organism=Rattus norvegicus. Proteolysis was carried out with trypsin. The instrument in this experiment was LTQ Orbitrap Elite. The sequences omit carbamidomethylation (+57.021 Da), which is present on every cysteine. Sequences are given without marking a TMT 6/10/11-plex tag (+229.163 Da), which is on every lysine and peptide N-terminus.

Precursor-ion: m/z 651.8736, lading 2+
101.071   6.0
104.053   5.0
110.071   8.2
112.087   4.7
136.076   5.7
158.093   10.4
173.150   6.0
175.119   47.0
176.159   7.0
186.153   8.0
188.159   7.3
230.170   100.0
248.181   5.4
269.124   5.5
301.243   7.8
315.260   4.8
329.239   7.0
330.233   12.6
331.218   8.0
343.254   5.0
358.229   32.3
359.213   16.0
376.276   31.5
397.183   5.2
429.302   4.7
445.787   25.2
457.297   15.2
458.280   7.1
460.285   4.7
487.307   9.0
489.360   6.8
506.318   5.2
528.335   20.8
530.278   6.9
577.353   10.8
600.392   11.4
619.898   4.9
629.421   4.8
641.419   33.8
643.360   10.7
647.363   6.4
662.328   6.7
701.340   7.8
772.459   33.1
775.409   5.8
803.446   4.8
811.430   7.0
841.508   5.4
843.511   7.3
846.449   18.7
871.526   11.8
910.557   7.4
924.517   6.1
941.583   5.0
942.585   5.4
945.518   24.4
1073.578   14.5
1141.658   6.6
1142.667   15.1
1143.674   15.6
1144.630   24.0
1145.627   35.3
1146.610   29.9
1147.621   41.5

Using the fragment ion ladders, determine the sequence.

The precursor at m/z 651.8736, charge 2+, has a neutral mass of 1301.733 Da.

From a start of water plus a proton (19.018), the y ions read from the C-terminal end:
y1 175.119: +156.101 = R
y(n) 662.328: +487.209 = residues left unassigned
y(n) 775.409: +113.081 = L/I
y(n) 846.449: +71.040 = A
y(n) 945.518: +99.069 = V
The whole peptide (MH+) lies 357.22 above the last y ion, matching Q with the terminal +229.16

For the b series, read from the N-terminus and start from a proton (1.007):
b1 358.229: +357.222 = Q with the terminal +229.16
b2 457.297: +99.068 = V
b3 528.335: +71.038 = A
b4 641.419: +113.084 = L/I
b5 772.459: +131.040 = M
b6 871.526: +99.067 = V
Between the last b ion and the whole peptide (MH+ - H2O): 413.20 = residues left unassigned

b 871.526 plus y 175.119 differs from the neutral mass plus two protons by 257.10 = perhaps A + W, or C(+57.02) + P, or E + Q (order unknown)

From these steps alone: QVALMV{257.10}R. Any L could be I.

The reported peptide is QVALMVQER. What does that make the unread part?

QE accounts for the 257.10 gap (calc. 257.101).
The peptide's calculated mass is 1301.733 Da.

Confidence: 0.99
Fragment ions: Q immonium (101.071), M immonium (104.053), R-NH3 immonium (112.087), y1-NH3 (158.093), y1 (175.119), cleaved tag (230.170), a1 (330.233), b1 (358.229), a2 (429.302), b2 (457.297), b3 (528.335), b4 (641.419), precursor-NH3²⁺ (643.360), y5 (662.328), b5 (772.459), y6 (775.409), y7 (846.449), b6 (871.526), y8 (945.518)